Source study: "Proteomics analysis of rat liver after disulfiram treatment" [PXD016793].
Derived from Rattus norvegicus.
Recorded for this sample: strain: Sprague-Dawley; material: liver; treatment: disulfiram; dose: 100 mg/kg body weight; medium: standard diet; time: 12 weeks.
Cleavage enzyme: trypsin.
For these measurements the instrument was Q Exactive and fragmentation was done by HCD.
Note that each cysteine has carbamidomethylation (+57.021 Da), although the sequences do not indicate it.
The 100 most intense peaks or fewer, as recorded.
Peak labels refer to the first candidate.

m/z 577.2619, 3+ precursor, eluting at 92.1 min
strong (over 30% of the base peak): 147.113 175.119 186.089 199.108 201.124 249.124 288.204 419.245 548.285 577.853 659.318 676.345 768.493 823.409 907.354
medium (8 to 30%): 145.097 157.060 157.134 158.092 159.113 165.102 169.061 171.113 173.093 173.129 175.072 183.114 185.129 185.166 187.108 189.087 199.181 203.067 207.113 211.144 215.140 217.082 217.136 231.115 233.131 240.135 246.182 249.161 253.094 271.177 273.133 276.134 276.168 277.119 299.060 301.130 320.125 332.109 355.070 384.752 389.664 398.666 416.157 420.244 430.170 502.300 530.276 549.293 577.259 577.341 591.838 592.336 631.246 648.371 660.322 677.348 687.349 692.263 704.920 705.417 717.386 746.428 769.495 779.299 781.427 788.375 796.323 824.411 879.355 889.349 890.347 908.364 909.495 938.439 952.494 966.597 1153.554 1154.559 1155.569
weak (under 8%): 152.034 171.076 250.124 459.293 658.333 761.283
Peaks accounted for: y1-NH3 = 158.092; y1 = 175.119; a2 = 249.124; y2-NH3 = 271.177; b2 = 277.119; y2 = 288.204; int(YHD) = 416.157; y3 = 419.245; y3 M+1 = 420.244; int(EYH) = 430.170; y4-H2O = 530.276; y4 = 548.285; y4 M+1 = 549.293; p+++ = 577.259; y5-H2O = 658.333; y5-NH3 = 659.318; y5-NH3 M+1 = 660.322; y5 = 676.345; y5 M+1 = 677.348; b5 = 692.263; b6-H2O = 761.283; b6 = 779.299; y6 = 823.409; y6 M+1 = 824.411; b7-H2O = 889.349; b7-H2O M+1 = 890.347; b7 = 907.354; b7 M+1 = 908.364
Match: FEYHDSQFQEMLR
Confidence: very strong, 99%
Modified residues: none; Molecular formula: C77H108N20O24S; Error: +4.2 ppm; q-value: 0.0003; Observed mass: 1728.764 Da; Order not fixed by the main ion series: F1-E2, Y3-D5